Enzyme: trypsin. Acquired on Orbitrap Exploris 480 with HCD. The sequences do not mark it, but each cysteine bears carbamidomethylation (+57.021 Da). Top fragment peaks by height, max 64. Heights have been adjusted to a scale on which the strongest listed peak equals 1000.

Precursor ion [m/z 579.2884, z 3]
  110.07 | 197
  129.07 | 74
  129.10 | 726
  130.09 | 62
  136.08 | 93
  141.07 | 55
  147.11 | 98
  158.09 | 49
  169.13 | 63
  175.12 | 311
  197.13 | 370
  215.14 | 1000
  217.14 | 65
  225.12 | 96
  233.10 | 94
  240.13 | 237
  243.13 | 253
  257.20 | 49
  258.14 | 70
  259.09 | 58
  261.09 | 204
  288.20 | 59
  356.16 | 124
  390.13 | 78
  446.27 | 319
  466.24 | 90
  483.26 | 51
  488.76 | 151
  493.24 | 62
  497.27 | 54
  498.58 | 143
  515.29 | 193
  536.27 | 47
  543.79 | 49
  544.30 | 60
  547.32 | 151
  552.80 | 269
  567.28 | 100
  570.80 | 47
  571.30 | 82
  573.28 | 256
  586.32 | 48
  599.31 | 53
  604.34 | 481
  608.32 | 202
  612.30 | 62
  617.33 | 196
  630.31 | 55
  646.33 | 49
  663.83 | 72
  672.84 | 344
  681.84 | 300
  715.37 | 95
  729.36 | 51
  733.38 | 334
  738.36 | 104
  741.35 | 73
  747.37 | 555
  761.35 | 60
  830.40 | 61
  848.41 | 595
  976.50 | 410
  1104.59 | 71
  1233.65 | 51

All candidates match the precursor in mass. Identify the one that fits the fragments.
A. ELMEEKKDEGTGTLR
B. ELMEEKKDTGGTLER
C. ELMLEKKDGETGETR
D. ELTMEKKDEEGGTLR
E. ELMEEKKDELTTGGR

Best fit: A
Tally of matched b and y ions: 16 for A, 12 for B, 4 for C, 5 for D and 13 for E.

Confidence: 0.99
Ions assigned:
- y(1)-NH3, 158.09
- y(1), 175.12
- a(2), 215.14
- b(2)-H2O, 225.12
- int ME-CO, 233.10
- int EK-H2O, 240.13
- b(2), 243.13
- int KK, 257.20
- int EK, 258.14
- int EE, 259.09
- int ME, 261.09
- y(2), 288.20
- b(3)-H2O, 356.16
- int MEE, 390.13
- y(4), 446.27
- y(9)++, 488.76
- b(8)-H2O++, 493.24
- y(13)+++, 498.58
- y(14)+++, 536.27
- y(10)-H2O++, 543.79
- y(10)-H2O++ M+1, 544.30
- y(5), 547.32
- y(10)++, 552.80
- precursor-H2O+++, 573.28
- y(6), 604.34
- y(11)-H2O++, 608.32
- y(11)++, 617.33
- y(12)-H2O++, 672.84
- y(12)++, 681.84
- y(7)-H2O, 715.37
- y(7), 733.38
- y(13)-H2O++, 738.36
- y(13)++, 747.37
- y(8)-H2O, 830.40
- y(8), 848.41
- y(9), 976.50
- y(10), 1104.59
- y(11), 1233.65